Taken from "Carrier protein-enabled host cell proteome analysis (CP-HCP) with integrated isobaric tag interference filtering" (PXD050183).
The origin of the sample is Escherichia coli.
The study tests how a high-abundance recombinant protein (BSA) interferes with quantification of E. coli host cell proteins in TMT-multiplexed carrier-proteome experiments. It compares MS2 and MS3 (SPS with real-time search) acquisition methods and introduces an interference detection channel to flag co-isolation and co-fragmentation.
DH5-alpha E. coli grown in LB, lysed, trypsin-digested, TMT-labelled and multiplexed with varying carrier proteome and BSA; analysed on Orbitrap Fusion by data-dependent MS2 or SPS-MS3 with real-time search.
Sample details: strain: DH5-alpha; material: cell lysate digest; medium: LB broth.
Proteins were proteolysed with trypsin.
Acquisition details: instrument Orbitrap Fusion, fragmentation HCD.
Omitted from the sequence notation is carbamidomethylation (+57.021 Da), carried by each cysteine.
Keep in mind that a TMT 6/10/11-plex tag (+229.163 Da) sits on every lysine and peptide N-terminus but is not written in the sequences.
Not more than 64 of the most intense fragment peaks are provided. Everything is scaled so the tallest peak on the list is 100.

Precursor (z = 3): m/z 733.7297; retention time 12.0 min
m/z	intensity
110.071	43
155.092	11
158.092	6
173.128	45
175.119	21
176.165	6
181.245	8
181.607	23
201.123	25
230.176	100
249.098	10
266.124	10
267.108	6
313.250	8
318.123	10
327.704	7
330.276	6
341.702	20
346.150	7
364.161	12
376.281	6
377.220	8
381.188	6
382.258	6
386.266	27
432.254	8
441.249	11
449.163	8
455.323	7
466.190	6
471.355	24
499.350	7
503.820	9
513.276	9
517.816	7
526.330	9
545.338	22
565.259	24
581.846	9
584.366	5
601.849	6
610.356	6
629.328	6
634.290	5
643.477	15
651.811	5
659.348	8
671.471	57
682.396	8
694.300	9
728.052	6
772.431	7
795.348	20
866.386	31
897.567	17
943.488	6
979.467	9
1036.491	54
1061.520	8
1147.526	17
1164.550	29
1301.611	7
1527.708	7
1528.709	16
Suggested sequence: AMLHAQSGISSDIGTTPGAR (highly likely)
Modified residues: only the fixed ones | Formula: C89[13C]4H156N27[15N]O31S | Calculated monoisotopic mass: 2198.1317 Da | Intensity explained: 20% | Bond coverage: 10 of 19 | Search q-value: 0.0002 | From protein: Uncharacterized protein YjjI (yjjI, P37342) | Species: Escherichia coli | Precursor neutral mass: 2198.167 Da
Ions assigned:
110.071	43	immonium H
155.092	11	none
158.092	6	y1-NH3
173.128	45	none
175.119	21	y1
176.165	6	none
181.245	8	none
181.607	23	none
201.123	25	none
230.176	100	none
249.098	10	none
266.124	10	none
267.108	6	none
313.250	8	none
318.123	10	none
327.704	7	none
330.276	6	none
341.702	20	b4^2
346.150	7	none
364.161	12	none
376.281	6	none
377.220	8	b5^2
381.188	6	none
382.258	6	none
386.266	27	none
432.254	8	b2
441.249	11	b6^2
449.163	8	none
455.323	7	none
466.190	6	none
471.355	24	none
499.350	7	none
503.820	9	none
513.276	9	b8^2
517.816	7	none
526.330	9	none
545.338	22	b3
565.259	24	none
581.846	9	none
584.366	5	none
601.849	6	none
610.356	6	none
629.328	6	none
634.290	5	none
643.477	15	none
651.811	5	none
659.348	8	y7
671.471	57	none
682.396	8	b4
694.300	9	none
728.052	6	precursor-NH3^3
772.431	7	y8
795.348	20	none
866.386	31	none
897.567	17	none
943.488	6	none
979.467	9	none
1036.491	54	none
1061.520	8	y11
1147.526	17	none
1164.550	29	none
1301.611	7	y14-NH3
1527.708	7	none
1528.709	16	none